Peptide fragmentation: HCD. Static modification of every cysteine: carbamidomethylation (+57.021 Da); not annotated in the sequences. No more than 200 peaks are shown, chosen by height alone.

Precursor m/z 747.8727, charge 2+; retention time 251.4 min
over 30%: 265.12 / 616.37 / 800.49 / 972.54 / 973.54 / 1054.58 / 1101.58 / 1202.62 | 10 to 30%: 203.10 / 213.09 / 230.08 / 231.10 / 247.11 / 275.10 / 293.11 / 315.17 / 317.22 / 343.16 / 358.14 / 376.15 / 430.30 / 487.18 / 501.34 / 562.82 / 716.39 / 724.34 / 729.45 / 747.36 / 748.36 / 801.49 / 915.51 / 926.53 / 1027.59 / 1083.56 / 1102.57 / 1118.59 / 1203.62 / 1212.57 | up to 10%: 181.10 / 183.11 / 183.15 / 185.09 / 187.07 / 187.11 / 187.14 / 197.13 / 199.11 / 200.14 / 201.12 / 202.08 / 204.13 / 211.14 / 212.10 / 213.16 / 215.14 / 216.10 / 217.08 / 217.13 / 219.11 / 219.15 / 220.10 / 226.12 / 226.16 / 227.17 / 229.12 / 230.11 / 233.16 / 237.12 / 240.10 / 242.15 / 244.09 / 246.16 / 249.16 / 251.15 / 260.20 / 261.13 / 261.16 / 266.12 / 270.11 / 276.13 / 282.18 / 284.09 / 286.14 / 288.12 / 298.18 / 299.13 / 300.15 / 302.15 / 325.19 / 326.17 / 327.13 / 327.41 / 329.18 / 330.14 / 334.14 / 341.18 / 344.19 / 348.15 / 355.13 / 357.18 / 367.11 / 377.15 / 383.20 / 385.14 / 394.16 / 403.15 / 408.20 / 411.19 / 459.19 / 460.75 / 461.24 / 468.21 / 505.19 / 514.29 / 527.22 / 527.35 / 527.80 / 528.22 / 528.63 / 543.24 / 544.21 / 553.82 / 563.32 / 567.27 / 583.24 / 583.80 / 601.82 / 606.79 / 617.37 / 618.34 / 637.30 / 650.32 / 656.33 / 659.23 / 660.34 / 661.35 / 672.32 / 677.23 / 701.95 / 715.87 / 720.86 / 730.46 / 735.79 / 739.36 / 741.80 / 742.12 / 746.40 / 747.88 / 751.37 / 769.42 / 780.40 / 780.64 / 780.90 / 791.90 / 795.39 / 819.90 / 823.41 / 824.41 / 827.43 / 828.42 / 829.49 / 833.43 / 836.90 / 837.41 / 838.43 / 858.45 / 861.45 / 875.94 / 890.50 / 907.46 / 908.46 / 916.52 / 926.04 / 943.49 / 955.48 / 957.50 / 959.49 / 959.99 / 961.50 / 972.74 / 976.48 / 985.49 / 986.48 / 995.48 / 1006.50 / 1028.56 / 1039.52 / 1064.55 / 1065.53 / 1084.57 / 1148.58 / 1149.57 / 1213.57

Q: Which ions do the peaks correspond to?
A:
int EG 187.07
int LD-CO 201.12
int TE-CO 203.10
int TE-H2O 213.09
int LD 229.12
int TE 231.10
int ALG 242.15
int GDA 244.09
y2 260.20
a2 265.12
a2 isotope 266.12
int TEG-H2O 270.11
b2-H2O 275.10
int TEG 288.12
b2 293.11
int DAL 300.15
y3 317.22
int GDAL 357.18
b3-H2O 376.15
b3-H2O isotope 377.15
b3 394.16
int TEGD 403.15
y4 430.30
y5 501.34
b4-H2O 505.19
y12^2+ 601.82
y6 616.37
y6 isotope 617.37
y7 729.45
y7 isotope 730.46
parent-NH3^2+ 739.36
y8 800.49
y8 isotope 801.49
y9 915.51
y9 isotope 916.52
y10 972.54
y10 isotope 973.54
y11-H2O 1083.56
y11-H2O isotope 1084.57
y11 1101.58
y11 isotope 1102.57
y12 1202.62
y12 isotope 1203.62

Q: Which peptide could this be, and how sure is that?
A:
  EYTEGDALDALGLK (prob. 99%)

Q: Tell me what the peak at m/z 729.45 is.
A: m/z: 729.45 | Ion: y7 | Description: the last 7 residues (LDALGLK), charge 1+

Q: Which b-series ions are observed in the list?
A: b2 and b3.

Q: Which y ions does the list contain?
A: y2, y3, y4, y5, y6, y7, y8, y9, y10, y11 and y12.